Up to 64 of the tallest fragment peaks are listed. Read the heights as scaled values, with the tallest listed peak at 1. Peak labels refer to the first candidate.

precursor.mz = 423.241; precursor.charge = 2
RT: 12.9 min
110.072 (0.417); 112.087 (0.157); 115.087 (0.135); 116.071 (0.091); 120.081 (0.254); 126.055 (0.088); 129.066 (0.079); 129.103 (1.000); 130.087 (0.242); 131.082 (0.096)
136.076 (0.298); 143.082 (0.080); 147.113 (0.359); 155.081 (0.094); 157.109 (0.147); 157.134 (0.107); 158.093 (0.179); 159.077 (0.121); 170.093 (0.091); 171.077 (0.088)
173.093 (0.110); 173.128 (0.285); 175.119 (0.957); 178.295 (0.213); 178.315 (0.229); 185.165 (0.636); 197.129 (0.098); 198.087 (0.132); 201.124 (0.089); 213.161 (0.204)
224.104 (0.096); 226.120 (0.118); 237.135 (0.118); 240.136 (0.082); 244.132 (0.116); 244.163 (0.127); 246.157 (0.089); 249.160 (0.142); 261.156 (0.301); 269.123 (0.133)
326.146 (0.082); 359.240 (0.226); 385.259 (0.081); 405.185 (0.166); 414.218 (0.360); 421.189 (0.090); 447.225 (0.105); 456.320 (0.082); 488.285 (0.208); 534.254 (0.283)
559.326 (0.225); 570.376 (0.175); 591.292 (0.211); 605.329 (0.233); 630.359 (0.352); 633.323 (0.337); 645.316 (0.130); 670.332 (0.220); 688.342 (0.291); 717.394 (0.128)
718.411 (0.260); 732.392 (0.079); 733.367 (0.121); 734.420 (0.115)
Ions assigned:
147.11 → y1 +K
261.16 → y2 +N
447.23 → y4 +AD
534.25 → y5 +S
633.32 → y6 +V
732.39 → y7 +V
213.16 → b2 +IV
129.10 → y1-18
130.09 → y1-17
244.13 → y2-17
185.17 → a2
Rank 1: IVVSADNK
How sure: 99%
Modified residues: none
Chemical formula: C36H64N10O13
Monoisotopic mass: 844.4654 Da
Bond coverage: 6 of 7
Precursor neutral mass: 844.467 Da

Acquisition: Digestion: trypsin. Acquisition details: instrument Orbitrap Fusion Lumos, fragmentation HCD.